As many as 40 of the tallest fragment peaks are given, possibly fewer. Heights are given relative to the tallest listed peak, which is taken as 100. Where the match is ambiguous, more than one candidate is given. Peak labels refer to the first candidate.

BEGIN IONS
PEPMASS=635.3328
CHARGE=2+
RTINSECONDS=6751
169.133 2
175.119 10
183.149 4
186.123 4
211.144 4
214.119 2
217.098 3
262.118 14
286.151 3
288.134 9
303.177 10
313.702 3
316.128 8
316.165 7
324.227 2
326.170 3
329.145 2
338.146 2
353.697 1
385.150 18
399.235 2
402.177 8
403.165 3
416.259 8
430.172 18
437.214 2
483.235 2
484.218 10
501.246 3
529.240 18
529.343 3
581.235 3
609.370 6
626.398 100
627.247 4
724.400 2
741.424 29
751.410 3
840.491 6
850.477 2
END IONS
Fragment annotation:
| m/z | ion |
|---|---|
| 175.119 | y1+ |
| 183.149 | internal PL-CO |
| 186.123 | internal NV-CO |
| 211.144 | internal PL |
| 214.119 | internal NV |
| 262.118 | internal FN |
| 286.151 | y2-NH3+ |
| 288.134 | a3+ |
| 303.177 | y2+ |
| 313.702 | y5++ |
| 316.128 | b3+ |
| 324.227 | internal PLL |
| 326.170 | internal DPL |
| 329.145 | internal NVD |
| 399.235 | y3-NH3+ |
| 402.177 | a4+ |
| 416.259 | y3+ |
| 430.172 | b4+ |
| 501.246 | a5+ |
| 529.240 | b5+ |
| 529.343 | y4+ |
| 609.370 | y5-NH3+ |
| 626.398 | y5+ |
| 724.400 | y6-NH3+ |
| 741.424 | y6+ |
| 840.491 | y7+ |
Likeliest peptide: (pyro)-QGFNVDPLLQR (very strong, 99%)
Modifications: cyclisation to pyroglutamate on the N-terminus
Precursor error: -0.2 ppm
Neutral mass: 1268.651 Da

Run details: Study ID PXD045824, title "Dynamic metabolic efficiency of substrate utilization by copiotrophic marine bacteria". Organisms in this study: Alteromonas macleodii and Ruegeria pomeroyi DSS-3. Sample conditions: strain: DSS-3; material: cells; medium: acetate. Protein digestion was performed with trypsin. Instrument | Orbitrap Fusion.